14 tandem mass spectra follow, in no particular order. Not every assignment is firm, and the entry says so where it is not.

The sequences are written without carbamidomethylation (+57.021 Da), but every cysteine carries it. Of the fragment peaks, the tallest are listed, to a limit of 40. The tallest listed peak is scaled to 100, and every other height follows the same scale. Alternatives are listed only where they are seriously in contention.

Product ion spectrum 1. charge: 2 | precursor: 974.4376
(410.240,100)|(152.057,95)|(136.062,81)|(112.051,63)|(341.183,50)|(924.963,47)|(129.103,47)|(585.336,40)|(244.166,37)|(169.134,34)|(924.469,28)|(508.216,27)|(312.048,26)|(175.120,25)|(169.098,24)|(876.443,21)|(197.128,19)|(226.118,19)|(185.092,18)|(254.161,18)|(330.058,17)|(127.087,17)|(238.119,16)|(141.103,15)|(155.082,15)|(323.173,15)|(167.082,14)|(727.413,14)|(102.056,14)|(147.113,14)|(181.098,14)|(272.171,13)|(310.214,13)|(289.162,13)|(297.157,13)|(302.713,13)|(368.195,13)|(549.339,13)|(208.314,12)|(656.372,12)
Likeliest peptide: unidentified
Precursor neutral mass: 1946.861 Da

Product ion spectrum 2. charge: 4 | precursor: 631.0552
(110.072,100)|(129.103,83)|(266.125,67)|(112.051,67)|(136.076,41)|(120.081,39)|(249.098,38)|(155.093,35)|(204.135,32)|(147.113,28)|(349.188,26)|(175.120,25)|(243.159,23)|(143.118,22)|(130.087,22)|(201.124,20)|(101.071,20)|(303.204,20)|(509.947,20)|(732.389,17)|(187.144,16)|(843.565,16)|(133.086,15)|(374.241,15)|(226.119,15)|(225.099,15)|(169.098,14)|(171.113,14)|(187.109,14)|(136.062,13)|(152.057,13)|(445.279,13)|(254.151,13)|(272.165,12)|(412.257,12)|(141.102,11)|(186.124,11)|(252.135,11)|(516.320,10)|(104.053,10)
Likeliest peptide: no reliable match
Precursor neutral mass: 2520.192 Da

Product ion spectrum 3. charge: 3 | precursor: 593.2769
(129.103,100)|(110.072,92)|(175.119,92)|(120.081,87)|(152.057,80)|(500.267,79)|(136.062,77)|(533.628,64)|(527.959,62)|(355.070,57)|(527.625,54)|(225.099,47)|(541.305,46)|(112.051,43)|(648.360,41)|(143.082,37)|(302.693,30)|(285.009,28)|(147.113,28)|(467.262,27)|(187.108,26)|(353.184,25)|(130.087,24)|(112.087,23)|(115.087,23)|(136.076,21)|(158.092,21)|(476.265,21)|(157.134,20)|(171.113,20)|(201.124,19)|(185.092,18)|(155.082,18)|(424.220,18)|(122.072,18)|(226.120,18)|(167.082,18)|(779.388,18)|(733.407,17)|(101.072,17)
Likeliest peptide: no reliable match
Precursor neutral mass: 1776.809 Da

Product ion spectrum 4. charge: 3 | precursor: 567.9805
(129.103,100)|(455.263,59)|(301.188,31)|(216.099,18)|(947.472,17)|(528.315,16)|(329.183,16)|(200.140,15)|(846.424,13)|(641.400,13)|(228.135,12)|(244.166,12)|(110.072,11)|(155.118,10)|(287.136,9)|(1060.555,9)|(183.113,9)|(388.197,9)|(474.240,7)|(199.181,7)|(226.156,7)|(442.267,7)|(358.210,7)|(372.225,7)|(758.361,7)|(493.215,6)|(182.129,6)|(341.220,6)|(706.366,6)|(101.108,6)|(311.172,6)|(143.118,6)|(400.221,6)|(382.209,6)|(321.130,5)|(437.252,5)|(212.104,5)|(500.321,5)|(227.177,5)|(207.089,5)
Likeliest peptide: KALLESLERSEAEAR (confidence 0.40); else something unlisted (confidence 0.60)
Precursor neutral mass: 1700.920 Da
Explained peaks: 947.472 y8, 200.140 b2, 1060.555 y9, 183.113 b2-17, 474.240 y8^2, 182.129 b2-18, 101.108 a1

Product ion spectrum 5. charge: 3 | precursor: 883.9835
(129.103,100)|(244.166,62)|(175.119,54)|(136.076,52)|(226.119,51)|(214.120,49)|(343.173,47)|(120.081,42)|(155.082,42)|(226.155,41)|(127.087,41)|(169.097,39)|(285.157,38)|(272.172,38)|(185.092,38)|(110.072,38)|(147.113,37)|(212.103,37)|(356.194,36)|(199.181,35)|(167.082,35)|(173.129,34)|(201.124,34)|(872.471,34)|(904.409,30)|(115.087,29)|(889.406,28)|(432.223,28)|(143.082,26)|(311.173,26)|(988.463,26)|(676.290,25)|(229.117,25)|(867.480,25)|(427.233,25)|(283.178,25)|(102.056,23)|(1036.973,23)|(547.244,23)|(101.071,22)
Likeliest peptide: unidentified
Precursor neutral mass: 2648.929 Da

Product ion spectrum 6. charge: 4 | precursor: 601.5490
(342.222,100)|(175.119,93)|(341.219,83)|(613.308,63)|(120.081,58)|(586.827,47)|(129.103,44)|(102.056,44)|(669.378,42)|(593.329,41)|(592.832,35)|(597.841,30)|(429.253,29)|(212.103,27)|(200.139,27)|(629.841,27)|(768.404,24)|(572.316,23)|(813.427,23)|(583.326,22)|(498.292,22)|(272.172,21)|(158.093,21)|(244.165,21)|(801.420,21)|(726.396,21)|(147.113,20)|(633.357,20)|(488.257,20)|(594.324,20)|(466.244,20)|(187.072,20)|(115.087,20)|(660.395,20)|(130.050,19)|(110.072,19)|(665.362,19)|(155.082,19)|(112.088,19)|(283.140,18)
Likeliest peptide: unknown
Precursor neutral mass: 2402.167 Da

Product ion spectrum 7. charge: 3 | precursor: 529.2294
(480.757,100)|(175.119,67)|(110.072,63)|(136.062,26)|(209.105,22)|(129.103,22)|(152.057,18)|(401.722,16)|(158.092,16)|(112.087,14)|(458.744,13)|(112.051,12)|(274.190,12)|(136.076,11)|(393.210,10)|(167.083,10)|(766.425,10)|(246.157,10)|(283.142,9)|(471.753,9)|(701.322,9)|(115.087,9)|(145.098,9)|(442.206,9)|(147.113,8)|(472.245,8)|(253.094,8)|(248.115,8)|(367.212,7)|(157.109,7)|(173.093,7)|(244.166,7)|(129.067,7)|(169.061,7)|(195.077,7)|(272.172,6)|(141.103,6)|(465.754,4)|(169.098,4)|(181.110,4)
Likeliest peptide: unidentified
Precursor neutral mass: 1584.666 Da

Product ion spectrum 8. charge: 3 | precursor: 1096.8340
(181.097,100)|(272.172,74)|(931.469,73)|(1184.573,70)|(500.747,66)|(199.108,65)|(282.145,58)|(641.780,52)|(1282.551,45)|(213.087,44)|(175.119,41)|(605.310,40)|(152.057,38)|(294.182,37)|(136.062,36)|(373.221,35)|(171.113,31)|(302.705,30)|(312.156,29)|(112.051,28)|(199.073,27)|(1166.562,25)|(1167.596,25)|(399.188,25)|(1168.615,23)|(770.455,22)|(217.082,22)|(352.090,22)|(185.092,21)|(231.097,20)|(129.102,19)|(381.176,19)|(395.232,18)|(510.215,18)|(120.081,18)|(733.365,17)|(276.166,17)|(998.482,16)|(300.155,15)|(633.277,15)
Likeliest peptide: not identified
Precursor neutral mass: 3287.480 Da

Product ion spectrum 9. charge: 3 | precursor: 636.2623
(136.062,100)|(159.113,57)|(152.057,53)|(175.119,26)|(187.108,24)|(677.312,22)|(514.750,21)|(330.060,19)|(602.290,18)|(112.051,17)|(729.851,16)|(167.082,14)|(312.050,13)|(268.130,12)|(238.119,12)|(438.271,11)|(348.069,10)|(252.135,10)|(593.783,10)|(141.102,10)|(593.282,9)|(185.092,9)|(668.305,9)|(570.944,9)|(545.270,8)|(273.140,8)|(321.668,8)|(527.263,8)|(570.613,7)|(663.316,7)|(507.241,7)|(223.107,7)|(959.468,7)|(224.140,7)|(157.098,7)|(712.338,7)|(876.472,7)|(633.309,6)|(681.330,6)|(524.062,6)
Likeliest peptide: unknown
Precursor neutral mass: 1905.765 Da

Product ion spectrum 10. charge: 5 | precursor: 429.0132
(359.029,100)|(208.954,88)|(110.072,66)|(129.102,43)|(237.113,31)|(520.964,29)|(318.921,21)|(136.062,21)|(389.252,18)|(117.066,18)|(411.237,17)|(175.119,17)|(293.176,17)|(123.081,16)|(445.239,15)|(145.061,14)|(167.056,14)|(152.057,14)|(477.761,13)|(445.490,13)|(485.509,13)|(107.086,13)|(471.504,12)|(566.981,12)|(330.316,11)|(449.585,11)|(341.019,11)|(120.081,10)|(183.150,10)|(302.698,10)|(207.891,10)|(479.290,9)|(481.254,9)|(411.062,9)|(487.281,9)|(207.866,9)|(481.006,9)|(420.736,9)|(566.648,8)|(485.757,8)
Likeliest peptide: unidentified
Precursor neutral mass: 2140.030 Da

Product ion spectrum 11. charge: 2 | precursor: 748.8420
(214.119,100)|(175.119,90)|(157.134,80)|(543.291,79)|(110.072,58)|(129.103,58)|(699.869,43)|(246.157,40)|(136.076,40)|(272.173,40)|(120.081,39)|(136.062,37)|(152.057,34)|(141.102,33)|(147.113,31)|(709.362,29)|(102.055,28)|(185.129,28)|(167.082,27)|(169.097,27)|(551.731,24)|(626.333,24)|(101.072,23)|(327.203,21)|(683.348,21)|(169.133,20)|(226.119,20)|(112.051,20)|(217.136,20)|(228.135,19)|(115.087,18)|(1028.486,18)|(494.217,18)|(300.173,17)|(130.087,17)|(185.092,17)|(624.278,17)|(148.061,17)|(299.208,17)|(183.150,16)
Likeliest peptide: GGVIMDVTT[Phospho]PAEAR (confidence 0.40); else something unlisted (confidence 0.60)
Precursor neutral mass: 1495.669 Da
Explained peaks: 214.119 b3, 175.119 y1, 543.291 y5, 246.157 y2, 102.055 Imm-E, 626.333 y6-98, 327.203 b4, 299.208 a4

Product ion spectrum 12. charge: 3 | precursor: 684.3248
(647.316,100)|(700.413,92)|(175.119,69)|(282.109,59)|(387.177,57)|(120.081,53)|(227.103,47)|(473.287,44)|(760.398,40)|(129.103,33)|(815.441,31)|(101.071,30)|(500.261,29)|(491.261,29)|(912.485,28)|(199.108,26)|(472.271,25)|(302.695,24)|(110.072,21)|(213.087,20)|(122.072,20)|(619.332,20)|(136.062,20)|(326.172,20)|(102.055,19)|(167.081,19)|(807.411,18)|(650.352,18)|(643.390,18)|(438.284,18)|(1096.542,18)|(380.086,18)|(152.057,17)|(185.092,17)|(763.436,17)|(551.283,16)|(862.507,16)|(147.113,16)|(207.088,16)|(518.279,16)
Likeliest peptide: not identified
Precursor neutral mass: 2049.953 Da

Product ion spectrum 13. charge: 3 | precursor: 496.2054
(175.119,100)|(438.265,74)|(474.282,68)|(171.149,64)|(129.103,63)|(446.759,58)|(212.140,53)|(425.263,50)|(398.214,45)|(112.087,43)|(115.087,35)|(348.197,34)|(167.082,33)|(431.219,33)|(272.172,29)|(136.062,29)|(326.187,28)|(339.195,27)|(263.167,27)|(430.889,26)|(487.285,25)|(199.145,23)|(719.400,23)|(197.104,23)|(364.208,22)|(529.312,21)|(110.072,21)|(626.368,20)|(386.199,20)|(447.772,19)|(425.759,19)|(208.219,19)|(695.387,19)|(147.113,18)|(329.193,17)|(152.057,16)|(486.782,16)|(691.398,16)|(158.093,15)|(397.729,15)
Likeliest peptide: unidentified
Precursor neutral mass: 1485.594 Da

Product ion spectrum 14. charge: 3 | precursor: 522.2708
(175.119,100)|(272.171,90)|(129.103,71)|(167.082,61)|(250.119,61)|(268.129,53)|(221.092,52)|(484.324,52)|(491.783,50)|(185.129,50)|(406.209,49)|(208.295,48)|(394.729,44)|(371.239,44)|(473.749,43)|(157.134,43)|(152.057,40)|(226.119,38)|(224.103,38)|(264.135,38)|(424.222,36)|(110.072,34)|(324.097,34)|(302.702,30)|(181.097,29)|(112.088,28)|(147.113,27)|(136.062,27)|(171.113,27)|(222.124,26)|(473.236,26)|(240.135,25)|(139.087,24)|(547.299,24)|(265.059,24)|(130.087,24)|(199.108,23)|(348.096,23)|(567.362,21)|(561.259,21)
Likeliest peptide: unknown
Precursor neutral mass: 1563.791 Da

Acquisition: The specimen is from Neurospora crassa. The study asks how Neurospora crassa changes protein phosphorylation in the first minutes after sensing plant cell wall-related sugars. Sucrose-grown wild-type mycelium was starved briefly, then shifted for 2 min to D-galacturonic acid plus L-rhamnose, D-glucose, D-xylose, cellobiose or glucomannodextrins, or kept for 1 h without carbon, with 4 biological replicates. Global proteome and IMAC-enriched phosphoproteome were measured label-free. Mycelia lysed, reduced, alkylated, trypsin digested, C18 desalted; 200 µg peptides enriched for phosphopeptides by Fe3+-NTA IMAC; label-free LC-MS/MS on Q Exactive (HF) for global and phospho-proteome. The protease here was trypsin.